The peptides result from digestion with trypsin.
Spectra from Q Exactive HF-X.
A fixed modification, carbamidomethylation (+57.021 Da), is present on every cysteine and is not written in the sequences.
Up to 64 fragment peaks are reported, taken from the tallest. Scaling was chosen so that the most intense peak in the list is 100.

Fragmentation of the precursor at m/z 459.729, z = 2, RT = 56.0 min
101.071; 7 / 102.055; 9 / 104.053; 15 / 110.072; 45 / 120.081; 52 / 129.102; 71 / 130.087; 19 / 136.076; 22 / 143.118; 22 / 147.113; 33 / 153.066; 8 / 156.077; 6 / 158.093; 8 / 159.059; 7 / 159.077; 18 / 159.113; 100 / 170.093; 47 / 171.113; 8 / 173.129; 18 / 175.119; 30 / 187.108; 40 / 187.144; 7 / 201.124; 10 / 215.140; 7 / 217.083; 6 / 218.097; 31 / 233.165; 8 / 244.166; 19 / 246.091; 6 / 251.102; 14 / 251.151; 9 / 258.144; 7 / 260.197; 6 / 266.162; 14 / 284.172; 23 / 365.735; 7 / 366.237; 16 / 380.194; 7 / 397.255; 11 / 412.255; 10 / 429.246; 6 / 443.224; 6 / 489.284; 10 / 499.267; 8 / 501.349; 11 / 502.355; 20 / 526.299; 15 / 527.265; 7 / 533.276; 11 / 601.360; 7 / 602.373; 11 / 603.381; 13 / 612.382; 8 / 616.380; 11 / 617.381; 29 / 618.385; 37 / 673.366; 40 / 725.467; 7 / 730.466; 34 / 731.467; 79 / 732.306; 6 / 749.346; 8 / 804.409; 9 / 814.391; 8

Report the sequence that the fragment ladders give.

A neutral mass of 917.443 Da follows from the precursor at m/z 459.729 with charge 2+.

The y series goes from the C-terminus, and its starting value is water plus a proton (19.018):
y1 147.113: +128.095 = K
y2 284.172: +137.059 = H
y3 397.255: +113.083 = L/I
y4 526.299: +129.044 = E
y5 673.366: +147.067 = F
y6 804.409: +131.043 = M
From the end of the y ladder to the whole peptide (MH+): 114.04 = N

The peptide comes out as NMFELHK, calculated mass 917.443 Da. The masses do not tell L from I, so that choice is not read from the ladders.

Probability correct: 0.99
Marked peaks:
147.113 → y1+ +K
284.172 → y2+ +H
397.255 → y3+ +L
526.299 → y4+ +E
673.366 → y5+ +F
804.409 → y6+ +M
246.091 → b2+ +NM
129.102 → y1-H2O+
130.087 → y1-NH3+
266.162 → y2-H2O+
218.097 → a2+
380.194 → internal-ELH
527.265 → internal-FELH
102.055 → E immonium
104.053 → M immonium
110.072 → H immonium
120.081 → F immonium